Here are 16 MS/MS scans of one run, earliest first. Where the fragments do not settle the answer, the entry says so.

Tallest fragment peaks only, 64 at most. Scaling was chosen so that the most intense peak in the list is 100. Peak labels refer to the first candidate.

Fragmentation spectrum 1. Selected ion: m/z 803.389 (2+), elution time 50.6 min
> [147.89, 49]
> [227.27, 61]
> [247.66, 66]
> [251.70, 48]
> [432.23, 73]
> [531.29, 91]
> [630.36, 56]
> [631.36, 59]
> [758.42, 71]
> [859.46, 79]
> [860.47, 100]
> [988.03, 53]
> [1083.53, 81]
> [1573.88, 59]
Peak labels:
y4	531.29
y5	630.36
y6	758.42
y7	859.46
Ranked matches:
  ESKNQC(cam)TQVVQER (90%)
Molecular formula: C63H108N22O25S | Intensity explained: 31% | Protein: Desmoplakin (DSP, P15924) | Termini: one end was not made by the enzyme

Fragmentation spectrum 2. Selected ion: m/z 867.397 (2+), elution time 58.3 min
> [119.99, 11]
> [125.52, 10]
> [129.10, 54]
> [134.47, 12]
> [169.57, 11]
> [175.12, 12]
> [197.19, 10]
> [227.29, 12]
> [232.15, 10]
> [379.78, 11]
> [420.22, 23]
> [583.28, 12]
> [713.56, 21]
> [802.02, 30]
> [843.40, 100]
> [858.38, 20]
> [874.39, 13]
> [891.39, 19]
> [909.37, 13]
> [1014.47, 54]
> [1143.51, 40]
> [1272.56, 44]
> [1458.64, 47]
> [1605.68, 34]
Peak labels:
y1	175.12
y4	420.22
y5	583.28
y7	843.40
y9	1014.47
y10	1143.51
y11	1272.56
y12	1458.64
y13	1605.68
b7	891.39
precursor-H2O^2+	858.38
Ranked matches:
  KFE(cam)EEGNPYYSSAR (70%)
  KFEE(cam)EGNPYYSSAR (5%)
The peaks do not settle the modification site.

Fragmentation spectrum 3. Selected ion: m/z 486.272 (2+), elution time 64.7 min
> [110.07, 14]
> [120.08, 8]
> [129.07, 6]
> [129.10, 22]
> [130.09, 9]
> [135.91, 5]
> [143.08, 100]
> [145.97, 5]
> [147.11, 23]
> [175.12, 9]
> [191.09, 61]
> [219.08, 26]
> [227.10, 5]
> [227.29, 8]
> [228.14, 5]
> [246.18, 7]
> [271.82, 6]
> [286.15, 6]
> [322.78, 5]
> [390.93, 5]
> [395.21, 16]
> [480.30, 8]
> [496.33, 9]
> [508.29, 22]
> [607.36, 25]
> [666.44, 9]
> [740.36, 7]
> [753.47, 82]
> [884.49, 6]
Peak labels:
y1	147.11
y2	246.18
y4	496.33
y6	666.44
y7	753.47
b2	219.08
y1-H2O	129.10
y1-NH3	130.09
a2	191.09
SGLH internal	395.21
immonium H	110.07
Ranked matches:
  SMSGLHLVK (99%)
Molecular formula: C42H74N12O12S | Intensity explained: 54% | Termini: one end was not made by the enzyme

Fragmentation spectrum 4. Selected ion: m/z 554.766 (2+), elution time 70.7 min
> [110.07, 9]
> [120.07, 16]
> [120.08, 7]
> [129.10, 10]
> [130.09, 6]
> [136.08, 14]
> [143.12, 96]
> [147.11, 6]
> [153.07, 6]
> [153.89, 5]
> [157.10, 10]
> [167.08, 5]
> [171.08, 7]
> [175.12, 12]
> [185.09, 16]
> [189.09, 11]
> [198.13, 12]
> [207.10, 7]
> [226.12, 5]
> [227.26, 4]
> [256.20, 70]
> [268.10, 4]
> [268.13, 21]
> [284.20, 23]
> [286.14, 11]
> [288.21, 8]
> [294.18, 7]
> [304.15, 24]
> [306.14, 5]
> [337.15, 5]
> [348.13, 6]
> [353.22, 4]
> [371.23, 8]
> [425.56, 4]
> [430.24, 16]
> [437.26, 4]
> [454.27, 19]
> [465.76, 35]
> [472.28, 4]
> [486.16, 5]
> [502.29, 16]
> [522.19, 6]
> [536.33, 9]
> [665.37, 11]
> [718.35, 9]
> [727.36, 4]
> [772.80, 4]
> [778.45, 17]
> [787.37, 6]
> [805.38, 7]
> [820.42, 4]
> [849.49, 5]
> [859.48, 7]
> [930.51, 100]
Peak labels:
y1	120.07
y2	207.10
y3	304.15
b2	284.20
b3	371.23
b4	472.28
b6	718.35
b7	805.38
y2-H2O	189.09
y3-H2O	286.14
b3-H2O	353.22
b4-H2O	454.27
b7-H2O	787.37
a1	143.12
a2	256.20
SP-CO internal	157.10
SP-H2O internal	167.08
SP internal	185.09
Ranked matches:
  (cam)-ILSTMDSPST (65%)

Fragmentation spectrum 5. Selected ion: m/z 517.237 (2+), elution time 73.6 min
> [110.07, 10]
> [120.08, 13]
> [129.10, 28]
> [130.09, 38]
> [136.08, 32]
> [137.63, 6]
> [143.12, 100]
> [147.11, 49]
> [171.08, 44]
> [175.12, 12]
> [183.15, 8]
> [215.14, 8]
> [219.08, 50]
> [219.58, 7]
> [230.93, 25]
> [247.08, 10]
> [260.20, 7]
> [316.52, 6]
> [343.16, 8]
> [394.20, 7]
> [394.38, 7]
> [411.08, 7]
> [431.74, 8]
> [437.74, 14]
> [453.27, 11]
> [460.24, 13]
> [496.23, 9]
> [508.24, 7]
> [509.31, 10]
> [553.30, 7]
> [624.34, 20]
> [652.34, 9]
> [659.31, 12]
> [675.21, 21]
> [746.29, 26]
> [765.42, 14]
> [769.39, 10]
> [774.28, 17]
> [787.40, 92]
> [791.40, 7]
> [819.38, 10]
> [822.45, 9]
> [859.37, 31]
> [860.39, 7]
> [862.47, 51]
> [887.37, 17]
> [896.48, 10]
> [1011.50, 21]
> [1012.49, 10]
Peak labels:
y1	147.11
y2	260.20
y5	624.34
y6	787.40
y6^2+	394.20
b2	247.08
b5	675.21
b6	774.28
b7	887.37
y1-H2O	129.10
y1-NH3	130.09
y6-H2O	769.39
a2	219.08
a6	746.29
a7	859.37
precursor-H2O^2+	508.24
immonium Y	136.08
Ranked matches:
  DMYDQVLK and a sodium ion in place of a proton (+21.982 Da), position not fixed by the fragments (90%)

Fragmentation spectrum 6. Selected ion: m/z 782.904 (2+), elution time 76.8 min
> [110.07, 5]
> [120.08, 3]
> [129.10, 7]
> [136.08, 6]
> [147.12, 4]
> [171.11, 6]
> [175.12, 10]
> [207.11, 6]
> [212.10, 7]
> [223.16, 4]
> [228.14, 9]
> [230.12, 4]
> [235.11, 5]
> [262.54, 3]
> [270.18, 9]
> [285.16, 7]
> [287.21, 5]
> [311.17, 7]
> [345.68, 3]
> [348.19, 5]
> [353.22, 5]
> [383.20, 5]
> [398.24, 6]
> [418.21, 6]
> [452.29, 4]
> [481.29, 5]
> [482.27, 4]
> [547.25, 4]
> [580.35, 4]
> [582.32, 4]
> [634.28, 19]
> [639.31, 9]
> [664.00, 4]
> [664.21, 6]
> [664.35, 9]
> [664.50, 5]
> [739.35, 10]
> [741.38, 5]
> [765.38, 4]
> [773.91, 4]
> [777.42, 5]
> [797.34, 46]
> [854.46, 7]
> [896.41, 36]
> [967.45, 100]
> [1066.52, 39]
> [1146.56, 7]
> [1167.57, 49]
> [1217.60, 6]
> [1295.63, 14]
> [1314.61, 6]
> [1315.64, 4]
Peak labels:
y1	175.12
y3	418.21
y4	547.25
y5	634.28
y6	797.34
y7	896.41
y8	967.45
y9	1066.52
y10	1167.57
y11	1295.63
b2	171.11
b3	270.18
b4	398.24
y11-H2O^2+	639.31
b5-H2O	481.29
b5-NH3	482.27
b6-H2O	580.35
precursor-H2O^2+	773.91
QT-H2O internal	212.10
VQ internal	228.14
QT internal	230.12
GVQ internal	285.16
immonium Y	136.08
Ranked matches:
  LGVQTVAVYSEAD(cam)R (65%)
  LGVQTVAVYSE(cam)ADR (10%)
The peaks do not settle the modification site.

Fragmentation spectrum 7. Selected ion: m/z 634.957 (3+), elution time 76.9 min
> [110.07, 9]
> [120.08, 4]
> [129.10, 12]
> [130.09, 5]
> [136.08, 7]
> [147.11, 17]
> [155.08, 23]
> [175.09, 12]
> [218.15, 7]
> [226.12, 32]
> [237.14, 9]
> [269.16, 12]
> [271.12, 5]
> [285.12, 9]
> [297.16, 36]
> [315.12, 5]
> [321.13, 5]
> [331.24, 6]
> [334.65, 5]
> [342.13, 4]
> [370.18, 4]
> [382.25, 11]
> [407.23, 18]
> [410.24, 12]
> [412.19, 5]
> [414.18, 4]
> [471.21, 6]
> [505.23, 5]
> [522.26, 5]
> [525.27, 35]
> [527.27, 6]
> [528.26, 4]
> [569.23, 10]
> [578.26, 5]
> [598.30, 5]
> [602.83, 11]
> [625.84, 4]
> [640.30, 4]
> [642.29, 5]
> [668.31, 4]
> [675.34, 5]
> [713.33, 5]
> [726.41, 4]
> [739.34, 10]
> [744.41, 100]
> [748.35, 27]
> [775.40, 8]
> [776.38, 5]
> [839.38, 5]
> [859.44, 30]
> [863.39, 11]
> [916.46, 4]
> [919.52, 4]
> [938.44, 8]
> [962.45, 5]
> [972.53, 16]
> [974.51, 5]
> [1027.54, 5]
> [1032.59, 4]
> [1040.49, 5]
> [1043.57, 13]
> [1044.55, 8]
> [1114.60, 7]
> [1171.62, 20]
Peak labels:
y1	147.11
y3	407.23
y4	522.26
y6	748.35
y7	863.39
y8	962.45
b4	569.23
b4^2+	285.12
b5	668.31
b5^2+	334.65
b6	739.34
b6^2+	370.18
b7^2+	471.21
b8	1040.49
b9^2+	578.26
y1-H2O	129.10
y1-NH3	130.09
y4-NH3	505.23
b6-CH4SO	675.34
DPE internal	342.13
immonium H	110.07
immonium F	120.08
immonium Y	136.08
Ranked matches:
  HM(ox)FHVAW(ox)VDPEDPYK (75%)
  HMFH(ox)VAW(ox)VDPEDPYK (10%)
  H(ox)MFHVAW(ox)VDPEDPYK (5%)
The peaks do not settle the modification site.
Protein: Acetyl-CoA carboxylase 1 (ACACA, Q13085)

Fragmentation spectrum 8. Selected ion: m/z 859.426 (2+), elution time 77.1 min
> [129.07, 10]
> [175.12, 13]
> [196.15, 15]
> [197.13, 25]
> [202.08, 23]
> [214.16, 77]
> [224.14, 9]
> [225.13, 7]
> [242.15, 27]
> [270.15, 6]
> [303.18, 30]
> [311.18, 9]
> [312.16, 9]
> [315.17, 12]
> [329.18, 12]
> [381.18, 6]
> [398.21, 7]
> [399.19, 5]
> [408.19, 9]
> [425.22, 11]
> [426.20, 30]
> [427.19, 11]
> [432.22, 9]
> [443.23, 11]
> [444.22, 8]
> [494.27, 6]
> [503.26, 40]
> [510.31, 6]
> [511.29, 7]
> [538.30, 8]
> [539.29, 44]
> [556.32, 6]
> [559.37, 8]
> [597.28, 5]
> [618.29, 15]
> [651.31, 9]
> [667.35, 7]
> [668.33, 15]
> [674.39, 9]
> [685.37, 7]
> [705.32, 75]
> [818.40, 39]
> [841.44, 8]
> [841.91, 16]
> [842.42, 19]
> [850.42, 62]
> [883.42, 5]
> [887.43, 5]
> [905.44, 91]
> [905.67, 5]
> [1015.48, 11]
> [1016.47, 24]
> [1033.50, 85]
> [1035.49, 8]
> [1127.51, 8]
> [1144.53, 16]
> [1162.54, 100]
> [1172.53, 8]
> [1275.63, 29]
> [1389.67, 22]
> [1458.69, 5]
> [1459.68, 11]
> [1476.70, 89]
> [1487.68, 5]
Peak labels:
y1	175.12
y2	303.18
y3	432.22
y4	503.26
y5	618.29
y6	705.32
y7	818.40
y8	905.44
y9	1033.50
y10	1162.54
y11	1275.63
y12	1389.67
y13	1476.70
b2	242.15
b3	329.18
b4	443.23
b5	556.32
y8-H2O	887.43
y8-H2O^2+	444.22
y9-H2O	1015.48
y9-NH3	1016.47
y10-H2O	1144.53
y13-H2O	1458.69
y13-NH3	1459.68
b2-H2O	224.14
b2-NH3	225.13
b3-H2O	311.18
b3-NH3	312.16
b4-H2O	425.22
b4-NH3	426.20
b5-H2O	538.30
b5-NH3	539.29
b6-H2O	667.35
b6-NH3	668.33
b8-NH3	883.42
a2	214.16
precursor-H2O^2+	850.42
SN internal	202.08
ISN internal	315.17
Ranked matches:
  QISNLQ(deam)QSISDAEQR (99%)
Molecular formula: C69H116N22O29 | Intensity explained: 83% | Protein: Keratin, type II cytoskeletal 1 (KRT1, P04264)

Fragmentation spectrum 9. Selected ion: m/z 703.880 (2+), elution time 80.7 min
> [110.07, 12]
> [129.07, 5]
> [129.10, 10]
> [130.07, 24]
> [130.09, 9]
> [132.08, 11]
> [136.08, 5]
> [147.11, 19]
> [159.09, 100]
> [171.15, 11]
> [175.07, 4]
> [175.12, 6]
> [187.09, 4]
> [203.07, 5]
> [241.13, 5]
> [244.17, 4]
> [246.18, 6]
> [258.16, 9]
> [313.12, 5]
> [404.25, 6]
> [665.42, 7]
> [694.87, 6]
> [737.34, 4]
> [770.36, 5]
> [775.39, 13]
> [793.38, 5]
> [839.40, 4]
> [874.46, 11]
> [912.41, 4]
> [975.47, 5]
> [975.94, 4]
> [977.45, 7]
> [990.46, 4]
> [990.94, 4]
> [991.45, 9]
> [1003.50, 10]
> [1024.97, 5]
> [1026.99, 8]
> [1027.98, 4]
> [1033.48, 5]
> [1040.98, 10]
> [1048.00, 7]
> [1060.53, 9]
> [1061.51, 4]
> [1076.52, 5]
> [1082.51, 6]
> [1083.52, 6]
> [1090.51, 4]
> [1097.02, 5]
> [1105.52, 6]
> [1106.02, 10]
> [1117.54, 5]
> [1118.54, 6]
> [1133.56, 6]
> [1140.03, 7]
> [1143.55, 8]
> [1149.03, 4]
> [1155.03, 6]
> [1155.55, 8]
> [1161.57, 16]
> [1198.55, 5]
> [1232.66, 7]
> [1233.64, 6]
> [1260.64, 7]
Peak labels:
y1	147.11
y2	246.18
y4	404.25
b5	775.39
b6	874.46
b7	1003.50
b8	1060.53
b9	1161.57
b10	1260.64
y1-H2O	129.10
y1-NH3	130.09
b9-H2O	1143.55
precursor-H2O^2+	694.87
immonium W	159.09
Ranked matches:
  RWFVE(cam)VEGTVK (50%)
  (cam)-RWFVEVEGTVK (10%)
The peaks do not settle the modification site.

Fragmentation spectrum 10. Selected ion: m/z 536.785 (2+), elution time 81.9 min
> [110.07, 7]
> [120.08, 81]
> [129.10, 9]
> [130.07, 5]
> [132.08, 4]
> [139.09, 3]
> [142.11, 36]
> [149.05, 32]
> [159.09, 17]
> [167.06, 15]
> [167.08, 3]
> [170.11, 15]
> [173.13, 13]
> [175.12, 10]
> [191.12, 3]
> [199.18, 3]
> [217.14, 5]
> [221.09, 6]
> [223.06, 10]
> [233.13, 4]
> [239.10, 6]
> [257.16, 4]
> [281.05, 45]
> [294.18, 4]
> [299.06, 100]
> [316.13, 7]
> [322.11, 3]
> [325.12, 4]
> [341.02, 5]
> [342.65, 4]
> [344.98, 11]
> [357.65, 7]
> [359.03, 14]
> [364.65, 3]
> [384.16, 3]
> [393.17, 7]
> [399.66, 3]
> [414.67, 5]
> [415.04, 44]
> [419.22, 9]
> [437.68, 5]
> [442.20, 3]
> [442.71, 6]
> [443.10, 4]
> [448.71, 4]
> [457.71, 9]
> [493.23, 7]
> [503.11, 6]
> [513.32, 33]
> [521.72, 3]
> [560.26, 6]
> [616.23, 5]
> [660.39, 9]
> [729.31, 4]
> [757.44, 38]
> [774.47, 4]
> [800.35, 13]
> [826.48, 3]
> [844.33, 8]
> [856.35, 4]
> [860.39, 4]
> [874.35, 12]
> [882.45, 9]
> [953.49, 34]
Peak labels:
y1	175.12
y5	513.32
y5^2+	257.16
y6	660.39
y7	757.44
b3	316.13
b5	560.26
y8-NH3^2+	419.22
a2	191.12
immonium F	120.08
Ranked matches:
  FAN(-nh3)PFPAAVR (35%)

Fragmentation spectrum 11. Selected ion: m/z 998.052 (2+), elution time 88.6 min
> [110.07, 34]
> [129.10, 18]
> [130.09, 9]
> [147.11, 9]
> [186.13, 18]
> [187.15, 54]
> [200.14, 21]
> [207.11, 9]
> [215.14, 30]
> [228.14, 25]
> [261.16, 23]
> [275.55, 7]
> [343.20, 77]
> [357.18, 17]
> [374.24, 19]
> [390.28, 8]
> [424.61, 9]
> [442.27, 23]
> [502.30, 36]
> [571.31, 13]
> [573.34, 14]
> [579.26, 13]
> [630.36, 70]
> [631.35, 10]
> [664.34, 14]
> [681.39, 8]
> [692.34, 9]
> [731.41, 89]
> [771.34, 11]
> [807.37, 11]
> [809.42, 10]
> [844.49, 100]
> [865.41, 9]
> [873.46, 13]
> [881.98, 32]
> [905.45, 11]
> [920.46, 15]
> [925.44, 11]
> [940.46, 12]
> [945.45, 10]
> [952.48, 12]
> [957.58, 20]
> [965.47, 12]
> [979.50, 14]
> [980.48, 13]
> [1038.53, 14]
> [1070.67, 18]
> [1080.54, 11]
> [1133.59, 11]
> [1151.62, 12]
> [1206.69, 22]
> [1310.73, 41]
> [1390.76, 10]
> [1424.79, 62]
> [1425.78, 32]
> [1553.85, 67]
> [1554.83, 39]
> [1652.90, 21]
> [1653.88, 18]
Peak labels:
y1	147.11
y2	261.16
y3	374.24
y5	502.30
y6	573.34
y7	630.36
y8	731.41
y9	844.49
y10	957.58
y11	1070.67
y13	1310.73
y14	1424.79
y15	1553.85
y16	1652.90
b2	215.14
b3	343.20
b4	442.27
b5	571.31
b8	925.44
b9	1038.53
b10	1151.62
y1-H2O	129.10
y1-NH3	130.09
y12-NH3	1206.69
y17-H2O^2+	881.98
b10-H2O	1133.59
a2	187.15
QV-CO internal	200.14
QV internal	228.14
QVE internal	357.18
immonium H	110.07
Ranked matches:
  TIQVENSH(ox)LILTGAGALNK (75%)

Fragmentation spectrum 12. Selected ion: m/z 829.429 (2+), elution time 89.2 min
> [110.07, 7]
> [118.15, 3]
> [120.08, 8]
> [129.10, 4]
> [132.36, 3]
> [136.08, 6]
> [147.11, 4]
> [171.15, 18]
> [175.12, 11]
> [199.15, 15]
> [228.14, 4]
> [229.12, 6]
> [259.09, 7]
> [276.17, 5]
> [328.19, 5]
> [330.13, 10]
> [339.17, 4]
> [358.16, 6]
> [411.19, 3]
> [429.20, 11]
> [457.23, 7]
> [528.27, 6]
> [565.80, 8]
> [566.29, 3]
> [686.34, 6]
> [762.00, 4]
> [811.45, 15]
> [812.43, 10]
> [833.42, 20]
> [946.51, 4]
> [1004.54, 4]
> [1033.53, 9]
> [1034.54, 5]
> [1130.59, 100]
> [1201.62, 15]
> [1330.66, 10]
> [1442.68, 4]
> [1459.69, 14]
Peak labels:
y1	175.12
y2	276.17
y6	686.34
y7	833.42
y8	946.51
y9	1033.53
y10	1130.59
y10^2+	565.80
y11	1201.62
y12	1330.66
y13	1459.69
b2	199.15
b3	328.19
b4	457.23
b5	528.27
y13-NH3	1442.68
a2	171.15
VE internal	229.12
EE internal	259.09
EEA internal	330.13
VEE internal	358.16
LD(-h2o)AE internal	411.19
VEEA internal	429.20
immonium F	120.08
Ranked matches:
  VVEEAPSIFLD(-h2o)AETR (70%)
  VVEEAPSIFLDAE(-h2o)TR (15%)
The peaks do not settle the modification site.
Protein: Propionyl-CoA carboxylase alpha chain, mitochondrial (PCCA, P05165)

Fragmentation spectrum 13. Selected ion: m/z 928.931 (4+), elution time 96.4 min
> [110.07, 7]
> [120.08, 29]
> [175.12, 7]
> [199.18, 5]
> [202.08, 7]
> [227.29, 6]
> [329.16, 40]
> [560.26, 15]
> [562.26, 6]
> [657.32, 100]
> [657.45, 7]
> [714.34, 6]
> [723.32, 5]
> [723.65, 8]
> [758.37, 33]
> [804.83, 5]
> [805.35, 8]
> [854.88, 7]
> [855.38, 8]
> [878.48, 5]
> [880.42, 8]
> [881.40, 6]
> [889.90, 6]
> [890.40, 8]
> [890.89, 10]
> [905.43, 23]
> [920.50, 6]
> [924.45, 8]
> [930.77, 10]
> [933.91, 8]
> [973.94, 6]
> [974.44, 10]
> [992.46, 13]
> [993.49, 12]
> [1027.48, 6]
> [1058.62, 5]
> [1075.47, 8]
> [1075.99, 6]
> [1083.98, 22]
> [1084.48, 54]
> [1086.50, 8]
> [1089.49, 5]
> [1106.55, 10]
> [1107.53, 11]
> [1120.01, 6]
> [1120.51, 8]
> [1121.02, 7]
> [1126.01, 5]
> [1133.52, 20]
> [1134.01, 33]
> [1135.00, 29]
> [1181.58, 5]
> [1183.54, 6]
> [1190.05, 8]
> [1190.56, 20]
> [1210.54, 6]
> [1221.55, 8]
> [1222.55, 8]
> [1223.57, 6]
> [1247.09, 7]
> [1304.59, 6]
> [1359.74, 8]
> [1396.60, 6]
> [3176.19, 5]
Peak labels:
y1	175.12
y4	560.26
y5	657.32
y5^2+	329.16
y6	758.37
y7	905.43
y8	992.46
y10	1221.55
y16^2+	924.45
b14^2+	804.83
b16^2+	889.90
b20^2+	1083.98
b21^2+	1133.52
b22^2+	1190.05
y8-H2O	974.44
y9-NH3	1089.49
b18-H2O^2+	973.94
b20-NH3^2+	1075.47
SN internal	202.08
immonium H	110.07
immonium F	120.08
b16^2+ M+1	890.40
b20^2+ M+1	1084.48
y10 M+1	1222.55
Ranked matches:
  MSFSSNLN(deam)HYGMTHVASVSDVLLDNSFTPPC(cam)QR (40%)
  MSFSSN(deam)LNHYGMTHVASVSDVLLDNSFTPPC(cam)QR (35%)
The peaks do not settle the modification site.

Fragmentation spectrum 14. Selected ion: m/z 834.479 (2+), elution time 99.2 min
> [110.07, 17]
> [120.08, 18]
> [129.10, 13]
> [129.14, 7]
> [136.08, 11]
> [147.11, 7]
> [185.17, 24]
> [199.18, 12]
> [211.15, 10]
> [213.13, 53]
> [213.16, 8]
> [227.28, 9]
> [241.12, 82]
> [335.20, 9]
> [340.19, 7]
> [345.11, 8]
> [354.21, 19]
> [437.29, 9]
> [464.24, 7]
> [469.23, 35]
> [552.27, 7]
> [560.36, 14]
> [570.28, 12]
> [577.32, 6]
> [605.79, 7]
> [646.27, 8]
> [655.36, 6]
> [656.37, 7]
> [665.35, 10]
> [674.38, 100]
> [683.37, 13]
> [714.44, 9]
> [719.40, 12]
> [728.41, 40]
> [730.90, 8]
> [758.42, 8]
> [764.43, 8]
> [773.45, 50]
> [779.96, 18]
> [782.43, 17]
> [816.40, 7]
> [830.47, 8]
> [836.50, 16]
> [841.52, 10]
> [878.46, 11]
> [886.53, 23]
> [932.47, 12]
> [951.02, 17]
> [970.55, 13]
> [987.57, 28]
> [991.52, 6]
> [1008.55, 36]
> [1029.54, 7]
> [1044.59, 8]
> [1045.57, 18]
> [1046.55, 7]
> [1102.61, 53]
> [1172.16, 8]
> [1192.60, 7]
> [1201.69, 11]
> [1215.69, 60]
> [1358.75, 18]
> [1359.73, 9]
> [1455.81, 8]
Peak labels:
y1	147.11
y3	335.20
y4	464.24
y5	577.32
y6	674.38
y7	773.45
y8	886.53
y9	987.57
y10	1102.61
y11	1215.69
y12	1358.75
y13	1455.81
y13^2+	728.41
b2	213.16
b7	782.43
y1-H2O	129.10
y6-H2O	656.37
y9-NH3	970.55
y13-H2O^2+	719.40
b7-H2O	764.43
a2	185.17
PL internal	211.15
PE(me)-CO internal	213.13
PE(me) internal	241.12
VPE(me) internal	340.19
PE(me)L internal	354.21
PE(me)LD internal	469.23
PE(me)LDT internal	570.28
PE(me)LDTI internal	683.37
Ranked matches:
  LVPE(me)LDTIVPLESTK (90%)
Molecular formula: C76H130N16O25 | Intensity explained: 66% | Protein: Propionyl-CoA carboxylase beta chain, mitochondrial (PCCB, P05166)

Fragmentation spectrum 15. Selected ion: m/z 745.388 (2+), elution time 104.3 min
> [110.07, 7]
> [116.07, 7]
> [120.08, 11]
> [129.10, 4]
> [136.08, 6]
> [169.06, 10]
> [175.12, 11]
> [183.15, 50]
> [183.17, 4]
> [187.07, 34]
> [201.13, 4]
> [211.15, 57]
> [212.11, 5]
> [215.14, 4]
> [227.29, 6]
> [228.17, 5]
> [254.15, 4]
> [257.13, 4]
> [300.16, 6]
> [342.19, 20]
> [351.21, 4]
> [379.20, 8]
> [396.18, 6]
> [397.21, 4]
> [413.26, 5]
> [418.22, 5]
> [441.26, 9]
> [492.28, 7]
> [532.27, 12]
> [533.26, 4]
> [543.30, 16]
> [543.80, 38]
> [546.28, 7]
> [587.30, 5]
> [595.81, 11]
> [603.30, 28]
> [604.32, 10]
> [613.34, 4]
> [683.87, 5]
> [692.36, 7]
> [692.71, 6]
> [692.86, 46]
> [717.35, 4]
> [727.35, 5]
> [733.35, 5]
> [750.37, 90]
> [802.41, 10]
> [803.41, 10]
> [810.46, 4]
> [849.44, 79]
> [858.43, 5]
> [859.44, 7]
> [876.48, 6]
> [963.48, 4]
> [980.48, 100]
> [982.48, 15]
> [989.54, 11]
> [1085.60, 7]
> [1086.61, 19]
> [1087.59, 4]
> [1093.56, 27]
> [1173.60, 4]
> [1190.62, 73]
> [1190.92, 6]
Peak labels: no ion series assigned
Ranked matches: unidentified

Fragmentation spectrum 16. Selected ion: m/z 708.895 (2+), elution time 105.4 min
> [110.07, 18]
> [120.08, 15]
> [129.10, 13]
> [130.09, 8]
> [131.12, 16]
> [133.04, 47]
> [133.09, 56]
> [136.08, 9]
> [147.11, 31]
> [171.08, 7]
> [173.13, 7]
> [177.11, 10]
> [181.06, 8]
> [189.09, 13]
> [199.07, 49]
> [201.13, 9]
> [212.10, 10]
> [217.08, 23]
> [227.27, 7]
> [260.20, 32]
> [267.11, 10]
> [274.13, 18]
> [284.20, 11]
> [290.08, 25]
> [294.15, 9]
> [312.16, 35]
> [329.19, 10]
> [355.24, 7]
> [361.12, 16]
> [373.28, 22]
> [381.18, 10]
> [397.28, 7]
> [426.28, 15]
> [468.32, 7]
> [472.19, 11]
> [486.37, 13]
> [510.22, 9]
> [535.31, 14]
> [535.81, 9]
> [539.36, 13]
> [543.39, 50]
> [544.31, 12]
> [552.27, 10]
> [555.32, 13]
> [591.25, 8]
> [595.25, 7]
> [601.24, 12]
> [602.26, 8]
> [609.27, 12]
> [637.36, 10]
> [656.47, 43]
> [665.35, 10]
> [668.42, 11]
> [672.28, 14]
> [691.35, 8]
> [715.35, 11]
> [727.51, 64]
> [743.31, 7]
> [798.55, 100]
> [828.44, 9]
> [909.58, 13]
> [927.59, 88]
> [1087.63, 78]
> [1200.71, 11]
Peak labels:
y1	147.11
y2	260.20
y3	373.28
y4	486.37
y5	543.39
y6	656.47
y7	727.51
y8	798.55
y9	927.59
y10	1087.63
y10^2+	544.31
y11	1200.71
b2	217.08
y1-H2O	129.10
y1-NH3	130.09
y10-NH3^2+	535.81
b2-H2O	199.07
b3-H2O	312.16
b4-H2O	472.19
b5-H2O	601.24
b6-H2O	672.28
b7-H2O	743.31
a2	189.09
SL-CO internal	173.13
SL internal	201.13
LC(cam) internal	274.13
LGL internal	284.20
C(cam)Q(deam) internal	290.08
ALGL internal	355.24
C(cam)Q(deam)A internal	361.12
LGLI internal	397.28
immonium C(cam)	133.04
Ranked matches:
  ESLC(cam)Q(deam)AALGLILK (99%)
Molecular formula: C62H109N15O20S | Intensity explained: 70% | Protein: Methylcrotonoyl-CoA carboxylase subunit alpha, mitochondrial (MCCC1, Q96RQ3)

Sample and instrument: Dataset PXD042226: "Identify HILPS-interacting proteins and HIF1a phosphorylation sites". The sample is from Homo sapiens. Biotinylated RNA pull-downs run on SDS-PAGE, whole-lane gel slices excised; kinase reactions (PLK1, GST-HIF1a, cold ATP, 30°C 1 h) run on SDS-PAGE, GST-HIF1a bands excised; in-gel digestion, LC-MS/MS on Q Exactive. Recorded for this sample: material: RNA pull-down eluate; treatment: bait: biotinylated antisense HILPS RNA (control). The digest was prepared with trypsin. MS2 spectra: HCD, acquired on Q Exactive.